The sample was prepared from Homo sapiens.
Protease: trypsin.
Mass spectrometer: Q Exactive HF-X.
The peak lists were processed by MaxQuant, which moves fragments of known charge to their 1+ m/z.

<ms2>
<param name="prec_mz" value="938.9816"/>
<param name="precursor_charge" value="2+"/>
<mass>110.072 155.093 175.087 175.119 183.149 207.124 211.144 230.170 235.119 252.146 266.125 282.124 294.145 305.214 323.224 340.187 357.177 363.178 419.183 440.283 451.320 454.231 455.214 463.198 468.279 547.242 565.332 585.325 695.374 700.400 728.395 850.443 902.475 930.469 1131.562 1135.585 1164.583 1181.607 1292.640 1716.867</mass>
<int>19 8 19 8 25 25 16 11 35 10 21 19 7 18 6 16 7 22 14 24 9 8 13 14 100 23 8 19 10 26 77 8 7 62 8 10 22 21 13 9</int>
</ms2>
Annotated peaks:
* 585.325 = y5
* 850.443 = y7 +HQ
* 468.279 = b1 +[+304.2071]-Y
* 565.332 = b2 +P
* 728.395 = b3 +Y
* 930.469 = b4 +W[+15.9949]
* 1164.583 = b6 +PH
* 1292.640 = b7 +Q
* 357.177 = y3-H2O
* 695.374 = y6-H2O
* 1131.562 = y9-H2O
* 440.283 = a1
* 700.400 = a3
* 902.475 = a4
* 183.149 = internal PI-CO
* 207.124 = internal PH-CO
* 211.144 = internal PI
* 235.119 = internal PH
* 266.125 = internal HQ
* 340.187 = internal PIE
* 363.178 = internal PHQ
* 454.231 = internal PIEN
* 463.198 = internal PYW[+15.9949]
* 110.072 = imm. H
* 305.214 = intact tag
Plausible peptides:
1) [+304.2071]-YPYW[+15.9949]PHQPIENL - 75%
Observed mass: 1875.949 Da